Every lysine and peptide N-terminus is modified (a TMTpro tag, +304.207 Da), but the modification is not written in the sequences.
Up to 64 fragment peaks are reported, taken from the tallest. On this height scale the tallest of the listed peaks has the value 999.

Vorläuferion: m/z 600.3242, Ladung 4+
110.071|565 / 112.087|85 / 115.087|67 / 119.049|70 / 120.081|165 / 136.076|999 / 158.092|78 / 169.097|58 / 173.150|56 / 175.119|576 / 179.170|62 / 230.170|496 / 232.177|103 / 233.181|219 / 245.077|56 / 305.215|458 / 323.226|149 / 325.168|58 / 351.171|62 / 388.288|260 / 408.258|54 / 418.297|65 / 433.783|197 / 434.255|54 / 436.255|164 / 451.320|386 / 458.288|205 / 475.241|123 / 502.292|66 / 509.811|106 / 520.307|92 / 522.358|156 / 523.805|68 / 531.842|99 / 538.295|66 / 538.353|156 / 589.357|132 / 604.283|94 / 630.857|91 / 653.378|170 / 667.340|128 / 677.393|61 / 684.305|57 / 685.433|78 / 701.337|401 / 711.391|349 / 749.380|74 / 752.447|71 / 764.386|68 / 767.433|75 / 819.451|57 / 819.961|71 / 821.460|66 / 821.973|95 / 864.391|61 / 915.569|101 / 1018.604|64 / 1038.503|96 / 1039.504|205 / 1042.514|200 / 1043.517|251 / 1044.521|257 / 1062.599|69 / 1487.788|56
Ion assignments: 175.119 (y1 +R), 475.241 (y3 +HY), 604.283 (y4 +E), 701.337 (y5 +P), 351.171 (y5++), 864.391 (y6 +Y), 433.783 (b2++ +KE), 531.842 (b4++ +PV), 589.357 (b5++ +D), 711.391 (b7++ +ED), 158.092 (y1-NH3), 684.305 (y5-NH3), 110.071 (H immonium), 112.087 (R-NH3 immonium), 136.076 (Y immonium), 305.215 (tag ion)
Plausible peptides:
- KEPVDEDLYPEHYR: probable
Elemental formula: C96[13C]14H166N22[15N]4O33; Calculated mass: 2397.2462 Da; Error: +9.0 ppm; Intensity explained: 43%; Bonds covered: 9 of 13; Protein: DNA (cytosine-5)-methyltransferase 1 (DNMT1, P26358); Residues: 961-974; Species: Homo sapiens; Precursor neutral mass: 2397.268 Da

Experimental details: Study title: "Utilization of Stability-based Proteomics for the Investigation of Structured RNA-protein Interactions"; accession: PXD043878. Taxonomy: Homo sapiens. The protease here was trypsin. Instrument used: Orbitrap Exploris 480. Fragmentation used: HCD.